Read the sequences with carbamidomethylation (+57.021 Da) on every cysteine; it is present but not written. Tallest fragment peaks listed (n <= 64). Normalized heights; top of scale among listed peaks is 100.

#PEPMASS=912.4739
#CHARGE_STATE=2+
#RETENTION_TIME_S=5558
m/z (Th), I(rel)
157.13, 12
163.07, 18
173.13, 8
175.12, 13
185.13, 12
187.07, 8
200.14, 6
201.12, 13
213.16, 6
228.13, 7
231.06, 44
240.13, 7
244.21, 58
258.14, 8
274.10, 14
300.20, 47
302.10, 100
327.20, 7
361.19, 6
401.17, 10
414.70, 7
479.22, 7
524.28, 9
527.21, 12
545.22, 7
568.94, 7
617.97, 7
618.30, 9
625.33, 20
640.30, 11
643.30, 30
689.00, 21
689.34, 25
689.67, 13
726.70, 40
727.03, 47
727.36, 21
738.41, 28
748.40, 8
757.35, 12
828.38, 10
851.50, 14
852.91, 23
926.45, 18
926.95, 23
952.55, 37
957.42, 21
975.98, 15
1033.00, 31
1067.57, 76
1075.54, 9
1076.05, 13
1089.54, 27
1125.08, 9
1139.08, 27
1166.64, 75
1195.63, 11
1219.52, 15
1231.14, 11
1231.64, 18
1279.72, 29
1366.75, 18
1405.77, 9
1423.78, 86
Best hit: DDAVGSLVDTIITSYVR
Est. probability: 0.99
Formula: C79H130N20O29
Monoisotopic mass: 1822.9313 Da
Cleavages seen: 13 of 16
Neutral mass: 1822.933 Da
Peaks accounted for: b3 (302.10), y13 (1423.78), y9 (1067.57), y10 (1166.64), b2 (231.06), y8 (952.55), y11 (1279.72), y6 (738.41), y5 (625.33), y12 (1366.75), a3 (274.10), y7 (851.50), internal SL (201.12), y1 (175.12), b6-H2O (527.21), b7-H2O (640.30), b4 (401.17), y13-H2O (1405.77), y4 (524.28), internal DA (187.07), internal GSL (258.14), internal SL-CO (173.13), internal AVG (228.13), b6 (545.22), internal GSL-H2O (240.13), internal LV (213.16)

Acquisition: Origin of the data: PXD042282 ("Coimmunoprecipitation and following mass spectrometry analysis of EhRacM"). Derived from Entamoeba histolytica HM-1:IMSS. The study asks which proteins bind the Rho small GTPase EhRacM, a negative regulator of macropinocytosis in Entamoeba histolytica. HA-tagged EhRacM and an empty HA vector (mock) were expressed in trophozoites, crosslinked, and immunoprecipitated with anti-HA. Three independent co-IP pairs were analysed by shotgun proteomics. Sample conditions: strain: HM-1:IMSS; material: trophozoites; genotype: empty vector (pEhEx-HA mock); treatment: DSP crosslinking; medium: BIS medium; extract: anti-HA co-immunoprecipitation eluate. Proteolysis was carried out with trypsin. What were the spectra measured on? Orbitrap Fusion Lumos.